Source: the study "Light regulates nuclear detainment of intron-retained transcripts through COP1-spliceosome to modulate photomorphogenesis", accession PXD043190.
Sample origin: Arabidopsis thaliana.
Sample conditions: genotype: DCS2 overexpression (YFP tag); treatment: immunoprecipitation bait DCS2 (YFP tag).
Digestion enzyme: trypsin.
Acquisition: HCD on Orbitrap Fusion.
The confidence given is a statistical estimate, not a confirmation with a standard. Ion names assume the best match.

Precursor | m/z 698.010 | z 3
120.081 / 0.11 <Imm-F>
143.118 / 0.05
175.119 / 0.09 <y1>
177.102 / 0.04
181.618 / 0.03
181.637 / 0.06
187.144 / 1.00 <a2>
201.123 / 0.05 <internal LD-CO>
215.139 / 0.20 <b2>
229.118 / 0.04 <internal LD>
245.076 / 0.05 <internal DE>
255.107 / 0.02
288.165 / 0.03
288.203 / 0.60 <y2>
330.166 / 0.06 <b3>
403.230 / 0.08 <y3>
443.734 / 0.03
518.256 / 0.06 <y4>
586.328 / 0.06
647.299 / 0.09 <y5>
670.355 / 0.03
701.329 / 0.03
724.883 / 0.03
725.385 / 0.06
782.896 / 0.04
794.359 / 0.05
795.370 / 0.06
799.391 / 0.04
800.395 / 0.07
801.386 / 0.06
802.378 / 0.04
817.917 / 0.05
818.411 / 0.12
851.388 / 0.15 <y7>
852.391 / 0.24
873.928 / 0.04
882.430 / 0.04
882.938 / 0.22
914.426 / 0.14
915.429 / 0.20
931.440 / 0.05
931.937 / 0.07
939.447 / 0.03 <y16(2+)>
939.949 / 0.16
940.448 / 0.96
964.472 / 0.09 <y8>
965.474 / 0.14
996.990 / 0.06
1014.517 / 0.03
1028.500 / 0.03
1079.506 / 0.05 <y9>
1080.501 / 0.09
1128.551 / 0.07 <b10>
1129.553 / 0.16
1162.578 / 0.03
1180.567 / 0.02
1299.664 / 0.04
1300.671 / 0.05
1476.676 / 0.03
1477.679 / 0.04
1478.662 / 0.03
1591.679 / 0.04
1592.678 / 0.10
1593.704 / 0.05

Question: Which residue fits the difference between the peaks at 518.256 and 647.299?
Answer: Between the peaks lies a gap of 129.043, matching glutamate (E), for which the residue mass is 129.043.

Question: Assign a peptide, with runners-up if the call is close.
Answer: TLDEADRLVDLGFEDDIR (99%)

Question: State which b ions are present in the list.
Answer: b2, b3 and b10.

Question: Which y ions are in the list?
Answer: y1, y2, y3, y4, y5, y7, y8, y9 and y16.

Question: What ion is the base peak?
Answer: m/z: 187.144 | Ion: a2 | Description: the first 2 residues (TL), charge 1+, minus CO